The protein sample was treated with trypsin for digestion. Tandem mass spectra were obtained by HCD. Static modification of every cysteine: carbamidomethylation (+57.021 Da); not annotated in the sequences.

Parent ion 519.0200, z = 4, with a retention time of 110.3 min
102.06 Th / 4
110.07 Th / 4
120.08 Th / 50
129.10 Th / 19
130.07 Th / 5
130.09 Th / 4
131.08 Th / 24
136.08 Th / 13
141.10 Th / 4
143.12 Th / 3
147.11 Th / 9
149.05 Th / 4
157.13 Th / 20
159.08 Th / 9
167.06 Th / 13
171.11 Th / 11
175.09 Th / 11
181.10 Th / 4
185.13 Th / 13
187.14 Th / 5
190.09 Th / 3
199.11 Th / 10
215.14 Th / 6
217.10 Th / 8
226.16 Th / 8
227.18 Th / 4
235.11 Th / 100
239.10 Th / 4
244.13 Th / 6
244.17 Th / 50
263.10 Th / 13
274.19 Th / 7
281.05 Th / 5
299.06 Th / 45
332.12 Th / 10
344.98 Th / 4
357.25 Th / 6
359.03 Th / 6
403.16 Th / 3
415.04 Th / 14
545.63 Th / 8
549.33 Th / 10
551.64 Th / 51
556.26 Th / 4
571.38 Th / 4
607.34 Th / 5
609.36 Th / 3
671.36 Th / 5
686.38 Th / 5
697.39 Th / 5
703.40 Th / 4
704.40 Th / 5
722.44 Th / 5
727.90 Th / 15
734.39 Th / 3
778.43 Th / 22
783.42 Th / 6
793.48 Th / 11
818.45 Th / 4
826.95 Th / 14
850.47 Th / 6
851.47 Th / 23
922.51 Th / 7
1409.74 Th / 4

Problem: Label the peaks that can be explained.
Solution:
m/z 147.11: y1+ +K
m/z 244.17: y2+ +P
m/z 357.25: y3+ +L
m/z 571.38: y5+ +TI
m/z 549.33: y9++
m/z 671.36: y11++ +ED
m/z 727.90: y12++ +L
m/z 778.43: y13++ +T
m/z 826.95: y14++ +P
m/z 551.64: y14+++
m/z 263.10: b2+ +DF
m/z 129.10: y1-H2O+
m/z 130.09: y1-NH3+
m/z 226.16: y2-H2O+
m/z 332.12: b3-H2O+
m/z 403.16: b4-H2O+
m/z 235.11: a2+
m/z 131.08: SA-CO internal
m/z 159.08: SA internal
m/z 171.11: PT-CO internal
m/z 181.10: PT-H2O internal
m/z 187.14: TL-CO internal
m/z 199.11: PT internal
m/z 215.14: TL internal
m/z 227.18: IL internal
m/z 556.26: PTLED internal
m/z 102.06: imm(E)
m/z 110.07: imm(H)
m/z 120.08: imm(F)

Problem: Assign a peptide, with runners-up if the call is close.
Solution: DFSAPTLEDHFNKTILPK (prob. 99%)

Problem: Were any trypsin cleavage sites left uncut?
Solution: It contains 1, located after K13.

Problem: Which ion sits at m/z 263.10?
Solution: Peak m/z 263.10 -> b2+: the first 2 residues (DF), charge 1+.

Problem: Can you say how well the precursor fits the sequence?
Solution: Against the calculated m/z of 519.0217, the error is -3.4 ppm.

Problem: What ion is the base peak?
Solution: m/z 235.11: a2+, the first 2 residues (DF), charge 1+, minus CO.